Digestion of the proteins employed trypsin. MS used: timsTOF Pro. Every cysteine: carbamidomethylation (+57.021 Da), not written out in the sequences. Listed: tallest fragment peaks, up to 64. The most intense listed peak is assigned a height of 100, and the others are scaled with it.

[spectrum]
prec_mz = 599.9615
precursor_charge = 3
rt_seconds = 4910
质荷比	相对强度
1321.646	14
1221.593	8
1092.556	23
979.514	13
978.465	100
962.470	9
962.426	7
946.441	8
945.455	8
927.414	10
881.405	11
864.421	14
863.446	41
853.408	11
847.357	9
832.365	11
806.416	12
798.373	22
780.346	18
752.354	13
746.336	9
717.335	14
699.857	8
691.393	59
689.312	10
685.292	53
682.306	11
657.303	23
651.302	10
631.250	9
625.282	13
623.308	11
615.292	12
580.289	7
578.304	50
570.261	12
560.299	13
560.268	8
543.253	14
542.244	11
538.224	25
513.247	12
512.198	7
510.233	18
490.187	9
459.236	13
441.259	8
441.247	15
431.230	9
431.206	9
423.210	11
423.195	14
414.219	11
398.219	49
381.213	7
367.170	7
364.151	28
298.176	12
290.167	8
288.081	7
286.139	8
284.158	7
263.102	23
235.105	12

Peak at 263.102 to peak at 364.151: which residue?
Gap 101.049: threonine (T), residue mass 101.048.

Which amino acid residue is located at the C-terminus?
K, that is, lysine.

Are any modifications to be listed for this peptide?
No.

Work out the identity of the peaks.
y8 = 978.47; y5 = 691.39; y4 = 578.30; internal LHF = 398.22; y7 = 863.45; b3 = 364.15; b2 = 263.10; y3 = 441.25; internal GDLH = 423.20; y11 = 1321.65; y4-18 = 560.30; a2 = 235.11; y6 = 806.42; internal DLHF = 513.25; b6-18 = 689.31; internal IDG = 286.14; b5-18 = 560.27; internal DGD = 288.08

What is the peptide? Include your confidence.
{"FDTITEIDGDLHFFK": "99%"}